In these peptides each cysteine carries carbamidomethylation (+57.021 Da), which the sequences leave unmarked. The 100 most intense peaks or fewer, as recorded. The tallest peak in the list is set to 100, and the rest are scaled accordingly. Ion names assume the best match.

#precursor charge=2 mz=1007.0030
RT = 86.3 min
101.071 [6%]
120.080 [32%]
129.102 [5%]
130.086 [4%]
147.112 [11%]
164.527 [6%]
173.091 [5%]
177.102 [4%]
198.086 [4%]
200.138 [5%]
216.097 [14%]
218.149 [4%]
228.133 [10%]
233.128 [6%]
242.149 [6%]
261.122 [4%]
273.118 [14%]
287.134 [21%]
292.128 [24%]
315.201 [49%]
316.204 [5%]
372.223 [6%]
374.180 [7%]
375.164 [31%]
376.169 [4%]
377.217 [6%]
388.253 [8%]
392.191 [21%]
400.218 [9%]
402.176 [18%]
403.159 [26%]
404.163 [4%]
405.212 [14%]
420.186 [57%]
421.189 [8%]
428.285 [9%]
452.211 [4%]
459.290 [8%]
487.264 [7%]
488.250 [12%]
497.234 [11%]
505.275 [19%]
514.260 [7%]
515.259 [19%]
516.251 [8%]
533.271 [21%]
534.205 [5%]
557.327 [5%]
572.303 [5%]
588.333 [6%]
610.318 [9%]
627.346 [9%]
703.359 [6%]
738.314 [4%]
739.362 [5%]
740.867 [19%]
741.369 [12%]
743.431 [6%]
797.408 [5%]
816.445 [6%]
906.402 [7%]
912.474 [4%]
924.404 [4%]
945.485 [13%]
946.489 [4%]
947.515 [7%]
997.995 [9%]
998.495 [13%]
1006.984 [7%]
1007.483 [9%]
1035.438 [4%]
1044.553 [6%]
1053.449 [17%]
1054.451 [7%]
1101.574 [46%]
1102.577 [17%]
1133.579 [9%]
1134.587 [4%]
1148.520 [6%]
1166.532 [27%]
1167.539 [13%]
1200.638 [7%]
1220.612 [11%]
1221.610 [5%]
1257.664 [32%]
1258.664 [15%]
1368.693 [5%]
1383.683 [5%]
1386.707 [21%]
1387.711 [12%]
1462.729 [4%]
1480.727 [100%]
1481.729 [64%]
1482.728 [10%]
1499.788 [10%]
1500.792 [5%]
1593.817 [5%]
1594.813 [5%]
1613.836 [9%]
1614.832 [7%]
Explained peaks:
ion	m/z
a1+	101.071
imm(F)	120.080
y1-H2O+	129.102
y1-NH3+	130.086
y1+	147.112
b2-H2O+	198.086
y2-H2O+	200.138
b2+	216.097
y2+	218.149
internal-PY-CO	233.128
internal-PY	261.122
b3+	273.118
internal-SGF	292.128
y3+	315.201
y3+ M+1	316.204
a4+	392.191
b4-H2O+	402.176
b4-NH3+	403.159
b4-NH3+ M+1	404.163
internal-SGFI	405.212
b4+	420.186
b4+ M+1	421.189
y4+	428.285
a5+	505.275
b5-H2O+	515.259
b5+	533.271
y5+	557.327
y14++	740.867
y14++ M+1	741.369
y7+	743.431
y15++	797.408
y9+	947.515
precursor-H2O++	997.995
precursor-H2O++ M+1	998.495
y11+	1133.579
y11+ M+1	1134.587
y12+	1220.612
y12+ M+1	1221.610
y13+	1383.683
y14-H2O+	1462.729
y14+	1480.727
y14+ M+1	1481.729
y14+ M+2	1482.728
y15+	1593.817
y15+ M+1	1594.813
Candidate sequences:
1) QSGFIPYSGEGFSVEIPAK	99%
Mods: none
Elemental formula: C93H137N21O29
Calculated mass: 2011.9891 Da
Backbone bonds with an ion: 14 of 18
Protein's organism: Marchantia polymorpha

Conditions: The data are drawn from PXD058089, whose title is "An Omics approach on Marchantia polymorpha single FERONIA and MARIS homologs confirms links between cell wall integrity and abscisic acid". organism=Marchantia polymorpha. The sample: run type: fraction series; material: thallus with rhizoids; pooled conditions: Tak-1, Tak-2, Mpfer-1, Mpmri-1; extract: strong cation exchange fractionation; fraction: SCX fraction 5. Proteins were digested with trypsin. Which instrument and fragmentation? Q Exactive Plus and HCD.